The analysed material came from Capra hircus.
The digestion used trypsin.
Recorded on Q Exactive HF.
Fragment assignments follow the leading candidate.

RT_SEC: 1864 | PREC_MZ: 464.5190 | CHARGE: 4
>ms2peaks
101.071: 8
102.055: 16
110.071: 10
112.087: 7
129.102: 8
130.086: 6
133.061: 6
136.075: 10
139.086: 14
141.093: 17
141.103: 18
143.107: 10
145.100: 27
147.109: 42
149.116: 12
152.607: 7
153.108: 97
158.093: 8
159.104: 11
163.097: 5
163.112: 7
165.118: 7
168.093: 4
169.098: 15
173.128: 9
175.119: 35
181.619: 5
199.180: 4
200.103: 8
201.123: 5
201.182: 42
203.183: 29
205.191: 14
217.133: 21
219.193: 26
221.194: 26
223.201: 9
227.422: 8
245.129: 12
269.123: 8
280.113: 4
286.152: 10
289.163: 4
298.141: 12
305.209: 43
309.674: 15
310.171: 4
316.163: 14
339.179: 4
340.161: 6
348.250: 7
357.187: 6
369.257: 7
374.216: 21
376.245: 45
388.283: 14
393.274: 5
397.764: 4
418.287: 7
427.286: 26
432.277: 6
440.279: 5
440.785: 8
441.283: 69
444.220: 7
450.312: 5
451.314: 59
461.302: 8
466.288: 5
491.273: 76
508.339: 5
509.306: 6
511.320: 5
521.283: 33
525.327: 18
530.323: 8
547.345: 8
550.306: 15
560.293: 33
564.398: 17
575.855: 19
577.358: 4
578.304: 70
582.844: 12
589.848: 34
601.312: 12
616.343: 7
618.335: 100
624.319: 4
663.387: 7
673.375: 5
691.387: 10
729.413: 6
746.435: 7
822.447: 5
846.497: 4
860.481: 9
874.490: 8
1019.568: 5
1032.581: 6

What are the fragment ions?
175.119  y1 +R
374.216  y3 +AQ
521.283  y4 +F
618.335  y5 +P
309.674  y5++
582.844  y7++ +NK(itraq8)
376.245  b1 +(itraq8)-A
491.273  b2 +D
578.304  b3 +S
691.387  b4 +I
158.093  y1-NH3
286.152  y2-NH3
357.187  y3-NH3
601.312  y5-NH3
560.293  b3-H2O
673.375  b4-H2O
348.250  a1
550.306  a3
316.163  internal PFA
101.071  imm(Q)
112.087  imm(R-NH3)

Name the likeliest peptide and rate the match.
1) (itraq8)-ADSINK(itraq8)PFAQR | 0.99

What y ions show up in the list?
y1, y3, y4, y5 and y7.

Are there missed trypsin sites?
Missed sites: 0.

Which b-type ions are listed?
b1, b2, b3 and b4.